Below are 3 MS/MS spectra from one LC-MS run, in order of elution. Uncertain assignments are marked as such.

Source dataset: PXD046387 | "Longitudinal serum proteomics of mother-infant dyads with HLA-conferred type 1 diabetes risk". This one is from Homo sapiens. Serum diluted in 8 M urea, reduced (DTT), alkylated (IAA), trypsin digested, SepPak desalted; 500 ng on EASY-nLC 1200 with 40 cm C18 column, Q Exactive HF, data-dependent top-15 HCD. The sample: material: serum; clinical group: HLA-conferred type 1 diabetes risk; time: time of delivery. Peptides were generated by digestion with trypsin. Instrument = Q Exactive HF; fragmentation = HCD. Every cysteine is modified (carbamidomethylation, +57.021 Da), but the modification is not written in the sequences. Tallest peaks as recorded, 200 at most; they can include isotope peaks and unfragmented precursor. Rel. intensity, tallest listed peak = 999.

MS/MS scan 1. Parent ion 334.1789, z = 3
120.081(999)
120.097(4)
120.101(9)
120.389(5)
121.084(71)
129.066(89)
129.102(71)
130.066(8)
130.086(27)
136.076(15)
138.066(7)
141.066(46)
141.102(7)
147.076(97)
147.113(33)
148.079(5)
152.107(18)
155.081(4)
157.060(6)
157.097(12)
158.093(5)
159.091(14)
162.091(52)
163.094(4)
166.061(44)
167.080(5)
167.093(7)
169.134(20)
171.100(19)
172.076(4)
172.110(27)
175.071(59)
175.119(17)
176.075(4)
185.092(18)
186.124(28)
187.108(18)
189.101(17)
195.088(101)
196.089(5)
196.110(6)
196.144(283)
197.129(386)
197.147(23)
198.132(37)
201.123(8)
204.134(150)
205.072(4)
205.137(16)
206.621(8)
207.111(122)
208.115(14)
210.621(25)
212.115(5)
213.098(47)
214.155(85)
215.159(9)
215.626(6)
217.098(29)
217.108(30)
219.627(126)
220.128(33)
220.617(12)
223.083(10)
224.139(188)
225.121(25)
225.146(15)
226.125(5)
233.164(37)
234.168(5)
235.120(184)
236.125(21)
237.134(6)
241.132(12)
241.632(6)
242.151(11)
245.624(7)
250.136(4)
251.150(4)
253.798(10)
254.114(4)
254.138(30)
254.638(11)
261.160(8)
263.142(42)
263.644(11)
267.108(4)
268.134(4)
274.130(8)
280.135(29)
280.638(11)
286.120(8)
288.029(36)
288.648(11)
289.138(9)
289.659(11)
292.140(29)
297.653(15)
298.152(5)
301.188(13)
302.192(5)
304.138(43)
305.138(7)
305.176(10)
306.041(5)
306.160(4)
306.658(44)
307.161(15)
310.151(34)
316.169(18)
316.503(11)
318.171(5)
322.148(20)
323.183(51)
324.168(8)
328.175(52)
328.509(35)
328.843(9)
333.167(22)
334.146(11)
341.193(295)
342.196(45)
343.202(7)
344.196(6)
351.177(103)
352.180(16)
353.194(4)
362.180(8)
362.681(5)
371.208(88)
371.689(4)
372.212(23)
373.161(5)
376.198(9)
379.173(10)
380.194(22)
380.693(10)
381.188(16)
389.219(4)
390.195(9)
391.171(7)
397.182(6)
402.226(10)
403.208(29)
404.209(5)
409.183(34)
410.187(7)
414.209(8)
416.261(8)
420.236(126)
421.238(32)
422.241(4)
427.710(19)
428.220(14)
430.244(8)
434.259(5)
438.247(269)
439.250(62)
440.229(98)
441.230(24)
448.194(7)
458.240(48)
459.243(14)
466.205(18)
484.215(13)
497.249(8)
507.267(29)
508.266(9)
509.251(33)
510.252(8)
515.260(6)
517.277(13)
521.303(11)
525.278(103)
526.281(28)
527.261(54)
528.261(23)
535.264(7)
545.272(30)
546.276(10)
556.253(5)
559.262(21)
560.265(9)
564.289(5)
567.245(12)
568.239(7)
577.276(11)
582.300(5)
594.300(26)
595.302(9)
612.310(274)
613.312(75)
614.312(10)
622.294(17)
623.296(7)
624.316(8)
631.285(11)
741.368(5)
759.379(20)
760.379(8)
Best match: QLFSSPHGK
Match probability: 99%
Monoisotopic mass: 999.5138 Da
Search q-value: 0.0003
Neutral mass: 999.515 Da
Ion assignments:
- 147.113: y(1)
- 204.134: y(2)
- 341.193: y(3)
- 171.100: y(3)++
- 438.247: y(4)
- 219.627: y(4)++
- 525.278: y(5)
- 263.142: y(5)++
- 612.310: y(6)
- 306.658: y(6)++
- 759.379: y(7)
- 380.194: y(7)++
- 253.798: y(7)+++
- 242.151: b(2)
- 389.219: b(3)
- 427.710: b(8)++
- 129.102: y(1)-H2O
- 130.086: y(1)-NH3
- 186.124: y(2)-H2O
- 187.108: y(2)-NH3
- 323.183: y(3)-H2O
- 324.168: y(3)-NH3
- 420.236: y(4)-H2O
- 507.267: y(5)-H2O
- 254.138: y(5)-H2O++
- 594.300: y(6)-H2O
- 297.653: y(6)-H2O++
- 741.368: y(7)-H2O
- 428.220: y(8)-NH3++
- 224.139: b(2)-H2O
- 225.121: b(2)-NH3
- 371.208: b(3)-H2O
- 458.240: b(4)-H2O
- 545.272: b(5)-H2O
- 390.195: b(7)-H2O++
- 214.155: a(2)
- 328.175: precursor-H2O+++
- 147.076: int(SS-CO)
- 157.060: int(SS-H2O)
- 157.097: int(SP-CO)
- 167.080: int(SP-H2O)
- 167.093: int(HG-CO)
- 175.071: int(SS)
- 185.092: int(SP)
- 195.088: int(HG)
- 233.164: int(LF-CO)
- 235.120: int(PH)
- 261.160: int(LF)
- 292.140: int(PHG)
- 379.173: int(SPHG)
- 409.183: int(SSPH)
- 120.081: imm F
- 148.079: int(SS-CO) iso1
- 176.075: int(SS) iso1
- 196.089: int(HG) iso1
- 205.137: y(2) iso1
- 215.159: a(2) iso1
- 220.128: y(4)++ iso1
- 226.125: b(2)-NH3 iso1
- 234.168: int(LF-CO) iso1
- 236.125: int(PH) iso1
- 254.638: y(5)-H2O++ iso1
- 263.644: y(5)++ iso1
- 298.152: y(6)-H2O++ iso1
- 307.161: y(6)++ iso1
- 328.509: precursor-H2O+++ iso1
- 328.843: precursor-H2O+++ iso2
- 342.196: y(3) iso1
- 343.202: y(3) iso2
- 372.212: b(3)-H2O iso1
- 380.693: y(7)++ iso1
- 410.187: int(SSPH) iso1
- 421.238: y(4)-H2O iso1
- 422.241: y(4)-H2O iso2
- 439.250: y(4) iso1
- 459.243: b(4)-H2O iso1
- 508.266: y(5)-H2O iso1
- 526.281: y(5) iso1
- 546.276: b(5)-H2O iso1
- 595.302: y(6)-H2O iso1
- 613.312: y(6) iso1
- 614.312: y(6) iso2
- 760.379: y(7) iso1

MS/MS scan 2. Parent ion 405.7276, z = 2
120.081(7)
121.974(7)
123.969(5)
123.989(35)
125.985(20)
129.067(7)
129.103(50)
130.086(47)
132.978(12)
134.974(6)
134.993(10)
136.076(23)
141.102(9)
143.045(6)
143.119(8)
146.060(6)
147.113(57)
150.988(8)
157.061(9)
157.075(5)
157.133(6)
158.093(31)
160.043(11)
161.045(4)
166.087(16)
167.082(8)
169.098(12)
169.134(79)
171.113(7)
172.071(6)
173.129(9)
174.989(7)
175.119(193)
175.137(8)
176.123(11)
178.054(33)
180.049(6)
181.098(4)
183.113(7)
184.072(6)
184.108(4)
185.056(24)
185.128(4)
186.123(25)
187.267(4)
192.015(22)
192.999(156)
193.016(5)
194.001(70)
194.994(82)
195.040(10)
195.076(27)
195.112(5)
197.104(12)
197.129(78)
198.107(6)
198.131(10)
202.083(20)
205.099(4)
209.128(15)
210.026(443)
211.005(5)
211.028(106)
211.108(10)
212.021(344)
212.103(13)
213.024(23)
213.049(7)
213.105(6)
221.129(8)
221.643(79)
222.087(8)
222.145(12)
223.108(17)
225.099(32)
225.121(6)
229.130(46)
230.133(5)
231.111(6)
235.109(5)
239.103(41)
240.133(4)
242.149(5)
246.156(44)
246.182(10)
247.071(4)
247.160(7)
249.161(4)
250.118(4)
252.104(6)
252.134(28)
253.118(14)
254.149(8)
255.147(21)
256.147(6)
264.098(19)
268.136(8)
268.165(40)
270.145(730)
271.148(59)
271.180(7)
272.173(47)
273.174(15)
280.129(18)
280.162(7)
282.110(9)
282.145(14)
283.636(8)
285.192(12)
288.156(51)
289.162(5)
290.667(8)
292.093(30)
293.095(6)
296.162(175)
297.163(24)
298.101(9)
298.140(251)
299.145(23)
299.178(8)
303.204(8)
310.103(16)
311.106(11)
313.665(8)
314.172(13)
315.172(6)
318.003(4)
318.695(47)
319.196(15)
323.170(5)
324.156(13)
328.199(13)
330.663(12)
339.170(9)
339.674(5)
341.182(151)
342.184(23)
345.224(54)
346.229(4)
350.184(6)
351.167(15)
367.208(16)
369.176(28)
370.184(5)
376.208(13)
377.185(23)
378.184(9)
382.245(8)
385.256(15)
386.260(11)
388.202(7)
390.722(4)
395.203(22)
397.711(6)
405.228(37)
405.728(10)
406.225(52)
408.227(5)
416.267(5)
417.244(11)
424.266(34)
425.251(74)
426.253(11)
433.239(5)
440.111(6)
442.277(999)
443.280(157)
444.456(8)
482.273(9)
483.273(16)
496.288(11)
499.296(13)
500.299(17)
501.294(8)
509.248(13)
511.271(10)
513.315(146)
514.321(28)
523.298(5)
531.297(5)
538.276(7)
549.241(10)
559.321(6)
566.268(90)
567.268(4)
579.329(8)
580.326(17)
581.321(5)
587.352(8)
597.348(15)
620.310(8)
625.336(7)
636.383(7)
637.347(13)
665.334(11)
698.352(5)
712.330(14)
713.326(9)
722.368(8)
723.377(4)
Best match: SD[Dehydrated]IAPVAR
Match probability: 65%
Not ruled out: S[Dehydrated]DIAPVAR (prob. 25%)
The fragments leave the site open.
Neutral mass: 809.441 Da
Ion assignments (top candidate):
- 175.119: y(1)
- 246.156: y(2)
- 345.224: y(3)
- 442.277: y(4)
- 221.643: y(4)++
- 513.315: y(5)
- 185.056: b(2)
- 298.140: b(3)
- 369.176: b(4)
- 158.093: y(1)-NH3
- 229.130: y(2)-NH3
- 328.199: y(3)-NH3
- 424.266: y(4)-H2O
- 425.251: y(4)-NH3
- 496.288: y(5)-NH3
- 280.129: b(3)-H2O
- 351.167: b(4)-H2O
- 157.061: a(2)
- 270.145: a(3)
- 341.182: a(4)
- 405.728: precursor++
- 141.102: int(AP-CO)
- 143.119: int(VA-CO)
- 157.133: int(IA-CO)
- 169.098: int(AP)
- 169.134: int(PV-CO)
- 171.113: int(VA)
- 183.113: int(D[Dehydrated]I-CO)
- 185.128: int(IA)
- 197.129: int(PV)
- 211.108: int(D[Dehydrated]I)
- 268.165: int(APV)
- 282.145: int(D[Dehydrated]IA)
- 176.123: y(1) iso1
- 198.131: int(PV) iso1
- 222.145: y(4)++ iso1
- 230.133: y(2)-NH3 iso1
- 247.160: y(2) iso1
- 271.148: a(3) iso1
- 299.145: b(3) iso1
- 342.184: a(4) iso1
- 346.229: y(3) iso1
- 426.253: y(4)-NH3 iso1
- 443.280: y(4) iso1
- 514.321: y(5) iso1

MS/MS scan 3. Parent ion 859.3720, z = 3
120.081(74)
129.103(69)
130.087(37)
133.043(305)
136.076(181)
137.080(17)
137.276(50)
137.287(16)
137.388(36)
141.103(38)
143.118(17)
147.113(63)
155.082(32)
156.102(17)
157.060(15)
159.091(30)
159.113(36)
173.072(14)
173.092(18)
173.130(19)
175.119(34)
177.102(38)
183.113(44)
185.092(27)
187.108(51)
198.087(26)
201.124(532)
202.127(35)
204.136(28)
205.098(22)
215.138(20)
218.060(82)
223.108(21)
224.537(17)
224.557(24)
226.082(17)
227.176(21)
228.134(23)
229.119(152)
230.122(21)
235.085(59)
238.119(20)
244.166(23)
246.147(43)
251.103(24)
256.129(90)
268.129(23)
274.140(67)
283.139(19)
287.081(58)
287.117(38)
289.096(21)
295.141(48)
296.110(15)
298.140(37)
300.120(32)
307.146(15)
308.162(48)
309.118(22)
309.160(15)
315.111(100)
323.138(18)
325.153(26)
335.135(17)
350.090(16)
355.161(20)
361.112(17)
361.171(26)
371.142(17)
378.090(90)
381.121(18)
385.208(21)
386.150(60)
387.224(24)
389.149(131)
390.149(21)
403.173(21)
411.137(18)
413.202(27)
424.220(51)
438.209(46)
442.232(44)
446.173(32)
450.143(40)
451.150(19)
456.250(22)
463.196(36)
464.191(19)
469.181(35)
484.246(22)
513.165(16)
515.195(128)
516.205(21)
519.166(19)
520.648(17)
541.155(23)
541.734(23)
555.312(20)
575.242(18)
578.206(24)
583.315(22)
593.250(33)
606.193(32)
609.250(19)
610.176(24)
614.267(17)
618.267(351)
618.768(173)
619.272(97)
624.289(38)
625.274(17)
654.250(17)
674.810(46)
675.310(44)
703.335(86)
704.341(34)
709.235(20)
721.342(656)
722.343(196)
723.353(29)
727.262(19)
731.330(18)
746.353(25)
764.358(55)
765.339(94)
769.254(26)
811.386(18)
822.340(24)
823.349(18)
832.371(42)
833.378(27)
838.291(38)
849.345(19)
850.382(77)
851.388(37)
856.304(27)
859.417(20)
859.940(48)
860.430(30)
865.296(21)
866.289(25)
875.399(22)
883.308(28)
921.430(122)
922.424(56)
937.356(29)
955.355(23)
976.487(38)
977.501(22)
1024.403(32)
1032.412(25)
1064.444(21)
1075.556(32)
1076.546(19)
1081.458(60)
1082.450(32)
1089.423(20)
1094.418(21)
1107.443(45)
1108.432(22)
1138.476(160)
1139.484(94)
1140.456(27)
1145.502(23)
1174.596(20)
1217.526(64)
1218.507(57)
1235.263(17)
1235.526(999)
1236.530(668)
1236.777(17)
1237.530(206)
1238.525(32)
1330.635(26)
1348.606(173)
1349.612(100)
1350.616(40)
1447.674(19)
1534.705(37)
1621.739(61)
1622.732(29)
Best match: DLCGCYSVSSVLPGCAEPWN[Ammonia-loss]HGK
Match probability: 70%
Neutral mass: 2575.094 Da
Ion assignments:
- 147.113: y(1)
- 204.136: y(2)
- 438.209: y(4)
- 624.289: y(5)
- 721.342: y(6)
- 361.171: y(6)++
- 850.382: y(7)
- 921.430: y(8)
- 1081.458: y(9)
- 1138.476: y(10)
- 1235.526: y(11)
- 618.267: y(11)++
- 1348.606: y(12)
- 674.810: y(12)++
- 1447.674: y(13)
- 1534.705: y(14)
- 1621.739: y(15)
- 811.386: y(15)++
- 229.119: b(2)
- 389.149: b(3)
- 446.173: b(4)
- 606.193: b(5)
- 769.254: b(6)
- 856.304: b(7)
- 955.355: b(8)
- 129.103: y(1)-H2O
- 130.087: y(1)-NH3
- 187.108: y(2)-NH3
- 832.371: y(7)-H2O
- 1064.444: y(9)-NH3
- 1217.526: y(11)-H2O
- 1218.507: y(11)-NH3
- 609.250: y(11)-H2O++
- 371.142: b(3)-H2O
- 838.291: b(7)-H2O
- 937.356: b(8)-H2O
- 1024.403: b(9)-H2O
- 201.124: a(2)
- 578.206: a(5)
- 155.082: int(PG)
- 218.060: int(CG)
- 223.108: int(YS-CO)
- 251.103: int(YS)
- 256.129: int(SVS-H2O)
- 274.140: int(SVS)
- 289.096: int(GCA)
- 298.140: int(AEP)
- 315.111: int(PGC)
- 378.090: int(CGC)
- 381.121: int(GCY)
- 386.150: int(PGCA)
- 387.224: int(SSVL)
- 411.137: int(CYS)
- 515.195: int(PGCAE)
- 541.155: int(CGCY)
- 133.043: imm C(cam)
- 136.076: imm Y
- 159.091: imm W
- 137.080: imm Y iso1
- 202.127: a(2) iso1
- 230.122: b(2) iso1
- 390.149: b(3) iso1
- 618.768: y(11)++ iso1
- 619.272: y(11)++ iso2
- 675.310: y(12)++ iso1
- 722.343: y(6) iso1
- 723.353: y(6) iso2
- 833.378: y(7)-H2O iso1
- 851.388: y(7) iso1
- 1139.484: y(10) iso1
- 1236.530: y(11) iso1
- 1237.530: y(11) iso2
- 1238.525: y(11) iso3
- 1349.612: y(12) iso1
- 1350.616: y(12) iso2
- 1622.732: y(15) iso1